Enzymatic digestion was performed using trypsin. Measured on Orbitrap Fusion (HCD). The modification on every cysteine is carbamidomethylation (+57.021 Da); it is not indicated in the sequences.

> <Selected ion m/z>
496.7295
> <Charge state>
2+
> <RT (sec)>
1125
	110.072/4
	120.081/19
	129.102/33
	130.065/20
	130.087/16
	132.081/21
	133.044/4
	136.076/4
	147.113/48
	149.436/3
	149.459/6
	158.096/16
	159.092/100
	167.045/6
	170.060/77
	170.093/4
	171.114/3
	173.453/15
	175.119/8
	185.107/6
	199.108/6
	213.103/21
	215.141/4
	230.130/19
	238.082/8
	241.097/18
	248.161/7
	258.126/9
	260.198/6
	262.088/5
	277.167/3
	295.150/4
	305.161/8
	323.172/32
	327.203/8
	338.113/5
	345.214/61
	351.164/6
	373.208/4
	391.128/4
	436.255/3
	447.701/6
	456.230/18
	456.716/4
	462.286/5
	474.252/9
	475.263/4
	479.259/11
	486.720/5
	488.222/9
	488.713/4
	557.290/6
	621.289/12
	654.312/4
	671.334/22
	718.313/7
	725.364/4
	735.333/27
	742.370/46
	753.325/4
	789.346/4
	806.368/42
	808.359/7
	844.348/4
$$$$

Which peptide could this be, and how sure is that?
WANM[Oxidation]EPTK 99%

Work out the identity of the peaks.
147.11,y1 +K
248.16,y2 +T
345.21,y3 +P
474.25,y4 +E
621.29,y5 +M[Oxidation]
735.33,y6 +N
806.37,y7 +A
258.13,b2 +WA
129.10,y1-H2O
130.09,y1-NH3
327.20,y3-H2O
557.29,y5-CH4SO
671.33,y6-CH4SO
718.31,y6-NH3
742.37,y7-CH4SO
789.35,y7-NH3
230.13,a2
488.22,parent-NH3²⁺
171.11,internal-PT-CO
199.11,internal-PT
391.13,internal-NM[Oxidation]E
159.09,imm. W

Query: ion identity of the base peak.
m/z 159.092 is due to imm. W, that is, the immonium ion of tryptophan.

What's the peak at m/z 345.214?
mz=345.214; ion=y3; description=the last 3 residues (PTK), charge 1+